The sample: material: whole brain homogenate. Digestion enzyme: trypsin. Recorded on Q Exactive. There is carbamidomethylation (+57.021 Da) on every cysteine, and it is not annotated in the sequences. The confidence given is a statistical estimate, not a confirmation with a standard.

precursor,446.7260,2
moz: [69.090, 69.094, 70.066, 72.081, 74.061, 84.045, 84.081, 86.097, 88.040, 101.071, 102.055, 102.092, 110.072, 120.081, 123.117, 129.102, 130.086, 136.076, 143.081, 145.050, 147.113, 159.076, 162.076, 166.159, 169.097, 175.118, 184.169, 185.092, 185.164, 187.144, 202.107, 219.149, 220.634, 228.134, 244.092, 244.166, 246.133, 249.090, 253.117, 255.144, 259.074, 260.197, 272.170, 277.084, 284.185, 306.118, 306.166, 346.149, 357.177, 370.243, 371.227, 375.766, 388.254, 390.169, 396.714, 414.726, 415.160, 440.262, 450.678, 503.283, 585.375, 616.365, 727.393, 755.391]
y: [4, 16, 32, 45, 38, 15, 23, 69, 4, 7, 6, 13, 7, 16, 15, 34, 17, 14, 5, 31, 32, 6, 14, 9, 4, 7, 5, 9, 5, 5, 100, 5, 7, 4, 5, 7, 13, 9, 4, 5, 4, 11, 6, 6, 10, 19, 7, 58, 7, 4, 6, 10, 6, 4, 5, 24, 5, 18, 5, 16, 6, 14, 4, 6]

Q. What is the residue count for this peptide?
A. 7 amino acid residues.

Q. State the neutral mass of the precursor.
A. 891.437 Da, i.e. (m/z − 1.00728) × 2.

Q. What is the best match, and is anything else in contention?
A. M[+15.9949]ELDQLK (confidence 99%)

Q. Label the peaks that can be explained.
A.
| m/z | ion |
|---|---|
| 86.10 | Imm-L/I |
| 129.10 | y1-H2O |
| 147.11 | y1 |
| 414.73 | parent-CH4SO++ |
| 84.08 | Imm-K-NH3 |
| 130.09 | y1-NH3 |
| 503.28 | y4 |
| 84.05 | Imm-E-H2O |
| 616.37 | y5 |
| 260.20 | y2 |
| 249.09 | a2 |
| 101.07 | Imm-Q |
| 357.18 | internal LDQ |
| 388.25 | y3 |
| 102.06 | Imm-E |
| 371.23 | y3-NH3 |
| 277.08 | b2 |
| 259.07 | b2-H2O |
| 370.24 | y3-H2O |
| 727.39 | y6-H2O |
| 390.17 | b3 |
| 88.04 | Imm-D |

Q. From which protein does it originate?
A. Guanine nucleotide-binding protein subunit gamma (gngt2b, E7F1F5), residues 13 to 19.

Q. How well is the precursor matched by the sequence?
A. A theoretical m/z of 446.7259 puts the error at +0.3 ppm.